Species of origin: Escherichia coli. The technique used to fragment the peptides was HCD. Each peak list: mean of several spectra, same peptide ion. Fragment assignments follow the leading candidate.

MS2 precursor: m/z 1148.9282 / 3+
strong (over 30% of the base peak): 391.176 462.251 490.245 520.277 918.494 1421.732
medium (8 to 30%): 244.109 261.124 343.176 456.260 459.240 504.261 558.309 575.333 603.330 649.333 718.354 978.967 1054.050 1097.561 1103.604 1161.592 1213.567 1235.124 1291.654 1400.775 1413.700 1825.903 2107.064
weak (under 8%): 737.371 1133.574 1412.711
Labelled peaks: 520.28 is y4, 918.49 is y8, 1103.60 is y10, 1825.90 is y16, 2107.06 is y19, 1054.05 is y19^2, 1097.56 is y20^2, 1161.59 is y22^2, 1235.12 is y23^2, 1291.65 is y24^2, 1421.73 is y26^2, 391.18 is b3, 490.25 is b4, 603.33 is b5, 1412.71 is y26-18^2, 462.25 is a4, 575.33 is a5, 244.11 is int(GW), 261.12 is int(PY), 343.18 is int(GWV), 456.26 is int(GWVI), 649.33 is int(PYLFGA)
ID: FGWVIPYLFGASPAIC[Carbamidomethyl]SSFLQGKPTSLPFEK (confidence 90%)
Modifications: carbamidomethylation on C16
Formula: C166H242N36O42S
Monoisotopic mass: 3443.7628 Da
Bond coverage: 12 of 30
Source protein: Glutamate--cysteine ligase (gshA, P0A6W9)
Residues: 190-220
Species: Escherichia coli